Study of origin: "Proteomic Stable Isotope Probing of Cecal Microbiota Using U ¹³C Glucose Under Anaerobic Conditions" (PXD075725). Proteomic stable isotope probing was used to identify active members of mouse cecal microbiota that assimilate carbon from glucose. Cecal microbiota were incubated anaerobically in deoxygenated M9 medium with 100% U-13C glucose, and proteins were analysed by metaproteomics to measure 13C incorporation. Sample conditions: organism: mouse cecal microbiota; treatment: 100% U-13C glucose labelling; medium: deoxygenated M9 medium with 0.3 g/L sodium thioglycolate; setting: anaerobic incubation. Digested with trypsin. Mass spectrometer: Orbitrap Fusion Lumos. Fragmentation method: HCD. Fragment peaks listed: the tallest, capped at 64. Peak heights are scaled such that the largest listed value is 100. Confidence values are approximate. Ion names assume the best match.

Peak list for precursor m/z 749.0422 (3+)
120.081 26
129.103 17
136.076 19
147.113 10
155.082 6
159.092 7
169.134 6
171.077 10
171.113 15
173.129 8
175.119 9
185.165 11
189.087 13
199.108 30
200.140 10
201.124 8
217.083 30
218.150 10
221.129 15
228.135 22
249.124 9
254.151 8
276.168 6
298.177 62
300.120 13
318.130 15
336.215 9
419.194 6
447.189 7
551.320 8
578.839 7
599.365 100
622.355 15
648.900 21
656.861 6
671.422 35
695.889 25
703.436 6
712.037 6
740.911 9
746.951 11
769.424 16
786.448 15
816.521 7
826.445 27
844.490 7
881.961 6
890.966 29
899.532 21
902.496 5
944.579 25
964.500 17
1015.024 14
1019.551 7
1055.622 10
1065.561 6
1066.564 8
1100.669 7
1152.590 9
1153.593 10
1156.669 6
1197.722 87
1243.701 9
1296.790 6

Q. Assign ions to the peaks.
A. 120.081 = imm F, 175.119 = y1, 189.087 = a2, 217.083 = b2, 276.168 = y2, 300.120 = b3-H2O, 318.130 = b3, 336.215 = y6++, 447.189 = b4-H2O, 578.839 = y11++, 622.355 = y12++, 671.422 = y6, 695.889 = y13++, 769.424 = y14++, 786.448 = y7, 826.445 = y15++, 881.961 = y16-H2O++, 890.966 = y16++, 899.532 = y8, 964.500 = y17++, 1015.024 = y18++, 1055.622 = y10, 1156.669 = y11, 1243.701 = y12

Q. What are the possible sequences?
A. TDTFENFFSTGVIDPAKVTR, 0.99

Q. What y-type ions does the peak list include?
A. y1, y2, y6, y7, y8, y10, y11, y12, y13, y14, y15, y16, y17 and y18.

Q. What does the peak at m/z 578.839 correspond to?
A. What appears at m/z 578.839 is y11++, namely the last 11 residues (TGVIDPAKVTR), charge 2+.

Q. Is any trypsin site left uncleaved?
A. missed=1; after K17.

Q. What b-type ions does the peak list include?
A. b2 and b3.